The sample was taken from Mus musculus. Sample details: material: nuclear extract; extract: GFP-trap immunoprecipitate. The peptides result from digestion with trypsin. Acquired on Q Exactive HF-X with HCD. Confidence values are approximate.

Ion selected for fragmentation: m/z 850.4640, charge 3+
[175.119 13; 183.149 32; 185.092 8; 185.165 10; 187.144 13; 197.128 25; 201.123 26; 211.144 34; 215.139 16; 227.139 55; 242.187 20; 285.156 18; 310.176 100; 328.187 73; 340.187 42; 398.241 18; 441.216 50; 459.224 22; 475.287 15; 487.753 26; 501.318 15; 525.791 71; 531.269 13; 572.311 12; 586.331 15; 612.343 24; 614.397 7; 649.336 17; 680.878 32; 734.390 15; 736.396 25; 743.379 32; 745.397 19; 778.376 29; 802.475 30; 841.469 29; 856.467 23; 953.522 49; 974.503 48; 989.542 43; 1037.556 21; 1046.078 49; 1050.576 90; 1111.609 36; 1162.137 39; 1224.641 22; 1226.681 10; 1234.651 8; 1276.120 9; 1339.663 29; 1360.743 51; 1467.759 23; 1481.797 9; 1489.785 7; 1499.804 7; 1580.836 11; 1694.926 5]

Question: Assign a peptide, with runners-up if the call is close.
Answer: [+42.0106]-ALTMLNGLLIKDSSPPMLHQISK
ID confidence: almost certain, 99%

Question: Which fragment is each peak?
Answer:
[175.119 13 n/a; 183.149 32 n/a; 185.092 8 internal SP; 185.165 10 n/a; 187.144 13 internal LT-CO; 197.128 25 internal LT-H2O; 201.123 26 internal IS; 211.144 34 n/a; 215.139 16 internal LT; 227.139 55 b2+; 242.187 20 internal IK; 285.156 18 internal LNG; 310.176 100 b3-H2O+; 328.187 73 b3+; 340.187 42 n/a; 398.241 18 internal LNGL; 441.216 50 b4-H2O+; 459.224 22 b4+; 475.287 15 y4+; 487.753 26 n/a; 501.318 15 n/a; 525.791 71 y9++; 531.269 13 n/a; 572.311 12 b5+; 586.331 15 n/a; 612.343 24 y5+; 614.397 7 n/a; 649.336 17 n/a; 680.878 32 n/a; 734.390 15 y13++; 736.396 25 n/a; 743.379 32 b7+; 745.397 19 n/a; 778.376 29 n/a; 802.475 30 n/a; 841.469 29 n/a; 856.467 23 b8+; 953.522 49 y8+; 974.503 48 n/a; 989.542 43 y18++; 1037.556 21 y19-NH3++; 1046.078 49 y19++; 1050.576 90 y9+; 1111.609 36 y20++; 1162.137 39 y21++; 1224.641 22 y11+; 1226.681 10 n/a; 1234.651 8 n/a; 1276.120 9 n/a; 1339.663 29 y12+; 1360.743 51 n/a; 1467.759 23 y13+; 1481.797 9 b14-H2O+; 1489.785 7 n/a; 1499.804 7 b14+; 1580.836 11 y14+; 1694.926 5 n/a]

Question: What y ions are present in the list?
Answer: y4, y5, y8, y9, y11, y12, y13, y14, y18, y19, y20 and y21.

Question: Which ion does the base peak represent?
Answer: The peak at m/z 310.176 is assigned to b3-H2O+, which represents the first 3 residues (ALT), charge 1+ after loss of water.